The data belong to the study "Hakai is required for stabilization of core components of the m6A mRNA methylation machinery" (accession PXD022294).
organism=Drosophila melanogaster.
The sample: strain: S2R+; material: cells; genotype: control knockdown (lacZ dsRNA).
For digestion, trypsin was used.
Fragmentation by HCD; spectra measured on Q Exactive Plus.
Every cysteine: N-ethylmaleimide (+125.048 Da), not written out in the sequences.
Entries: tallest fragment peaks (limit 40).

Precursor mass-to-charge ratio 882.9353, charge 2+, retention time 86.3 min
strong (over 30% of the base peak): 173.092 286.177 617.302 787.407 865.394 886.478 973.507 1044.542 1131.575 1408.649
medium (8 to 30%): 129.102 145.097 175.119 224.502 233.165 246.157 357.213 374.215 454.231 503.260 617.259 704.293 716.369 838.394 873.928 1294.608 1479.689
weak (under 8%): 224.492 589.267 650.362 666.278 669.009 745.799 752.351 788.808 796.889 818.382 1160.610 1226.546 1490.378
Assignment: TALANM[+31.9898]SASVAVNEQAR
Confidence: 90%
Mods: dioxidation on M6
Calculated mass: 1763.8472 Da
Precursor mass error: +5.0 ppm
Intensity explained: 78%
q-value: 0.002
Species: Drosophila melanogaster
Order taken from the database: T1-A2
Interpreted peaks: 175.119 -> y1, 246.157 -> y2, 374.215 -> y3, 503.260 -> y4, 617.302 -> y5, 716.369 -> y6, 787.407 -> y7, 886.478 -> y8, 973.507 -> y9, 1044.542 -> y10, 1131.575 -> y11, 1294.608 -> y12, 1408.649 -> y13, 1479.689 -> y14, 796.889 -> y15^2+, 173.092 -> b2, 286.177 -> b3, 357.213 -> b4, 454.231 -> b5-NH3, 617.259 -> b6-NH3, 704.293 -> b7-NH3, 145.097 -> a2, 873.928 -> p-H2O^2+